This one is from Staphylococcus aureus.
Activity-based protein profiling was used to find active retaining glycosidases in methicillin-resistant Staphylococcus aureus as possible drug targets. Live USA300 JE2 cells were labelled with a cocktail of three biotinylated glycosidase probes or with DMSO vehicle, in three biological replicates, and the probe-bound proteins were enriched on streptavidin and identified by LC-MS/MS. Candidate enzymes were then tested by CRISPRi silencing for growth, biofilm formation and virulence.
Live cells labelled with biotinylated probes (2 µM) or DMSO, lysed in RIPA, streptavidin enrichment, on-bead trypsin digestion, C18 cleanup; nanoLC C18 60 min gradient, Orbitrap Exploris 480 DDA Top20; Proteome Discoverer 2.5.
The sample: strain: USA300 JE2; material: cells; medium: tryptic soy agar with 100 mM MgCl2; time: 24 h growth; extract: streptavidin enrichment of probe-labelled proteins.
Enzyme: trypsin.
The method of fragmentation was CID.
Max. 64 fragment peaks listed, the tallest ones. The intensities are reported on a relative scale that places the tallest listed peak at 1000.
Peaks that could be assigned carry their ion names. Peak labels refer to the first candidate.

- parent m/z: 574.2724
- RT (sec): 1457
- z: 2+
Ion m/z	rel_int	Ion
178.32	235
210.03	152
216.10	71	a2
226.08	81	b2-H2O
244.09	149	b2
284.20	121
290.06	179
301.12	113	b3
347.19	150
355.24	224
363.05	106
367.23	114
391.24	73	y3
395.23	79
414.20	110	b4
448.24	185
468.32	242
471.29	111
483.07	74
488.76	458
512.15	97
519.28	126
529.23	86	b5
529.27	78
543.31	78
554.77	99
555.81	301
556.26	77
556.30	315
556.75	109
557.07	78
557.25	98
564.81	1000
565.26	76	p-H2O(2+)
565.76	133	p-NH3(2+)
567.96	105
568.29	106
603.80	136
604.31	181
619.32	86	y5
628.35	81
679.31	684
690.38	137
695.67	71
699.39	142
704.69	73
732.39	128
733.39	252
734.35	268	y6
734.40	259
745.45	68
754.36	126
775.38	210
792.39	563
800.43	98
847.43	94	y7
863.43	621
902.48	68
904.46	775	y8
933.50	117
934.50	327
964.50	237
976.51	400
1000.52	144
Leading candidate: NEGLDNNPFK (very strong, 99%)
PTMs: none
Calculated mass: 1146.5306 Da
Precursor mass error: -0.3 ppm
Backbone bonds with an ion: 5 of 9
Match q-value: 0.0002
Species: Staphylococcus aureus
Observed mass: 1146.530 Da